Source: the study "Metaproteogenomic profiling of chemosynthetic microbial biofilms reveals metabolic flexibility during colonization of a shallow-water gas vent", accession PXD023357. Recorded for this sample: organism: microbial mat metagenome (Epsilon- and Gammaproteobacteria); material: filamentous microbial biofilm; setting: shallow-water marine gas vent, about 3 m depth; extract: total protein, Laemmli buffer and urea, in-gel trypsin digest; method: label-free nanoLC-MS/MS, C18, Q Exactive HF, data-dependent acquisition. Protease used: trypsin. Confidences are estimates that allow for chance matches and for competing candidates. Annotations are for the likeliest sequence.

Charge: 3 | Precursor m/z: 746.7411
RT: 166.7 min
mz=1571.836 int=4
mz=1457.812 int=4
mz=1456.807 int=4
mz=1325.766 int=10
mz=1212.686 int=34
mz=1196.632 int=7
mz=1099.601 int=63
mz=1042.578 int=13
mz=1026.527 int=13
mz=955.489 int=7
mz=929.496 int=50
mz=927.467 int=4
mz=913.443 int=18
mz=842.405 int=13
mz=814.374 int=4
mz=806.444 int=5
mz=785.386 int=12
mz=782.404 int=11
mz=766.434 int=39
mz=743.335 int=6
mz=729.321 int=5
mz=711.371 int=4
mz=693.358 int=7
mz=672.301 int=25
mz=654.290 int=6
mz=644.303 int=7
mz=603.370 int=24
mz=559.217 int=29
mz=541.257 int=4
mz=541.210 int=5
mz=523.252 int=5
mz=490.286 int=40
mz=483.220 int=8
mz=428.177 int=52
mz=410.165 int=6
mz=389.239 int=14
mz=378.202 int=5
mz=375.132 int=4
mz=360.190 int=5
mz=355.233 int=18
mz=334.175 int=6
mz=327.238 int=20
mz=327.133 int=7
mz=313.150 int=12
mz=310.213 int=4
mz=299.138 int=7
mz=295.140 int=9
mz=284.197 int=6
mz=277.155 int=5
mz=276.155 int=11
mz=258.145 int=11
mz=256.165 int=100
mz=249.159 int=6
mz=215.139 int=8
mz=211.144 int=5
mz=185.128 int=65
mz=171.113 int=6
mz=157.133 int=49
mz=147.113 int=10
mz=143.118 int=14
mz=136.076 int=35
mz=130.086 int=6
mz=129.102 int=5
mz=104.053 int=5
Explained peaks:
- y1 +K, 147.113
- y2 +E, 276.155
- y3 +L, 389.239
- y4 +T, 490.286
- y5 +L, 603.370
- y6 +Y, 766.434
- y7 +Y, 929.496
- y8 +L, 1042.578
- y9 +G, 1099.601
- y10 +L, 1212.686
- y11 +I, 1325.766
- y12 +M, 1456.807
- y13 +D, 1571.836
- b2 +AI, 185.128
- b3 +A, 256.165
- b4 +V, 355.233
- b8, 782.404
- b9 +M, 913.443
- b10 +I, 1026.527
- b12 +LG, 1196.632
- y1-H2O, 129.102
- y1-NH3, 130.086
- y2-H2O, 258.145
- a2, 157.133
- a4, 327.238
- int AV-CO, 143.118
- int AV, 171.113
- int LT, 215.139
- int LY-CO, 249.159
- int LY, 277.155
- int IAV, 284.197
- int PSQ-H2O, 295.140
- int YY-CO, 299.138
- int PSQ, 313.150
- int YY, 327.133
- int GLY, 334.175
- int YLT-H2O, 360.190
- int QDM, 375.132
- int YLT, 378.202
- int PSQD, 428.177
- int PSQDM, 559.217
- int PSQDMI, 672.301
- imm(M), 104.053
- imm(Y), 136.076
- y12 isotope, 1457.812
Peptide matches:
#1 AIAVPSQDMILGLYYLTLEK - 0.99
Modifications: none | Chemical formula: C104H168N22O30S | Precursor error: -0.1 ppm | Share of listed intensity explained: 89% | Precursor neutral mass: 2237.201 Da